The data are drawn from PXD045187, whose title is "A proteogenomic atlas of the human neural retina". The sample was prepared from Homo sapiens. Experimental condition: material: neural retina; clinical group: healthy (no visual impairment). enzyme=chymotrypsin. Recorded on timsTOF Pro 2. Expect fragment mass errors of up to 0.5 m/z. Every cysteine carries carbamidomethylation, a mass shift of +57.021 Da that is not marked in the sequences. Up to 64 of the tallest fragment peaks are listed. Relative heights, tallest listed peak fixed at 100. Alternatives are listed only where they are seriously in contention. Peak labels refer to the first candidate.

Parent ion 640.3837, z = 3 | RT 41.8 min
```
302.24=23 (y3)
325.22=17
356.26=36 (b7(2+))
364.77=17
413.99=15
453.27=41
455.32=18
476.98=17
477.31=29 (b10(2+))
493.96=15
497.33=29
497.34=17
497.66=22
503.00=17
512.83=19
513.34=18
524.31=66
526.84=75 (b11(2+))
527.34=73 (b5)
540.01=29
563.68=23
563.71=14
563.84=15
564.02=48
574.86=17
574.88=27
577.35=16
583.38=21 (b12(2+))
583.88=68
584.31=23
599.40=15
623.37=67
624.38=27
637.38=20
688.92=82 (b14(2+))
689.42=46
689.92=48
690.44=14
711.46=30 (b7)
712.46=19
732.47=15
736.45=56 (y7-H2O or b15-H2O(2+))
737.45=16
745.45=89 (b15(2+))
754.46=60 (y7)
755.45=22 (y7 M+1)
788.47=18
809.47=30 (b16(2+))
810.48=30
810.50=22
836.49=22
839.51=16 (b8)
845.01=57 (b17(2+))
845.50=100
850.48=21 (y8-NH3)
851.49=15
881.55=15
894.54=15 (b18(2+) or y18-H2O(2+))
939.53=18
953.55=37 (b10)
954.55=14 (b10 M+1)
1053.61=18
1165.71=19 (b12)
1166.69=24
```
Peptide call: LGRVTIAQGGVLPNIQAVL
Confidence in the match: 99%
Explained intensity: 41%
Bond coverage: 10 of 18
Residues the ladder does not order: L1-T5, I6-A7, P13-N14, V18-L19